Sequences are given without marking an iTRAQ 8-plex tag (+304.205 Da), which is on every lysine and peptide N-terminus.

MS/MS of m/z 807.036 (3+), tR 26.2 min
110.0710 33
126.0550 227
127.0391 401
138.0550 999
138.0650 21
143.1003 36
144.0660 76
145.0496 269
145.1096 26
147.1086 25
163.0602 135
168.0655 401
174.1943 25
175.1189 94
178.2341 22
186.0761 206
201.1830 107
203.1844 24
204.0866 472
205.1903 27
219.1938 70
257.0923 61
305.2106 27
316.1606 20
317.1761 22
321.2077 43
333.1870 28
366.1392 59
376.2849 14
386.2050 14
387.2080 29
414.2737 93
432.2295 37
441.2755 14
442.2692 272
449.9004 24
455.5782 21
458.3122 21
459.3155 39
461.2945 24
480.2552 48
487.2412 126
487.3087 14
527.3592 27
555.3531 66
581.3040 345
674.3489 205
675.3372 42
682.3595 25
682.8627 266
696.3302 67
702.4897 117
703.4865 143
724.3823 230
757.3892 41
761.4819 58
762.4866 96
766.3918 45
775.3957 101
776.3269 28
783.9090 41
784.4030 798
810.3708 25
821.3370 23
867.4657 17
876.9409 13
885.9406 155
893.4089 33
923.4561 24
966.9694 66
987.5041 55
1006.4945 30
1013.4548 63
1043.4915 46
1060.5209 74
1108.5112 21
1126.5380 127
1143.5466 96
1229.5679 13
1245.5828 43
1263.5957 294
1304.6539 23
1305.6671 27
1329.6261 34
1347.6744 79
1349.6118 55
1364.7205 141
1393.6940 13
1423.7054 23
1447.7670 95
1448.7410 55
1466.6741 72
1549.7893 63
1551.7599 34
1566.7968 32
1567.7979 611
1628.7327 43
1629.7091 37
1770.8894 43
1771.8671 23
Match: HLN(HexNAc2Hex4)DTFSAR
Conf.: good, 90%
Mods: an N-glycan of composition HexNAc2Hex4 on N3
Elemental formula: C92[13C]7H159N20[15N]O48
Calculated monoisotopic mass: 2418.0852 Da
Share of listed intensity explained: 54%
Bonds covered: 7 of 8
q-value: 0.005
Precursor neutral mass: 2418.086 Da
Ions assigned: 110.0710 = imm. H; 138.0550 = HexNAc fragment; 144.0660 = HexNAc fragment; 168.0655 = HexNAc-2H2O; 175.1189 = y(1); 186.0761 = HexNAc-H2O; 204.0866 = HexNAc; 305.2106 = tag ion; 316.1606 = y(3)-NH3; 333.1870 = y(3); 366.1392 = HexHexNAc; 414.2737 = a(1); 442.2692 = b(1); 455.5782 = Y0^3; 480.2552 = y(4); 527.3592 = a(2); 555.3531 = b(2); 581.3040 = y(5); 682.8627 = Y0^2; 696.3302 = y(6); 784.4030 = Y1^2; 810.3708 = y(7); 867.4657 = b(5)-H2O; 885.9406 = Y2^2; 923.4561 = y(8); 966.9694 = Y3^2; 1364.7205 = Y0; 1567.7979 = Y1; 1770.8894 = Y2

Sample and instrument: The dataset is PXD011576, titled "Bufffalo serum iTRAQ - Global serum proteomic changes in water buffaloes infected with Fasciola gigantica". The sample under study is from Bos taurus. Sample conditions: material: serum; extract: abundant protein depletion (ProteoMiner), tryptic peptides. The protease used was trypsin. Instrument used: LTQ Orbitrap. Fragmentation used: HCD.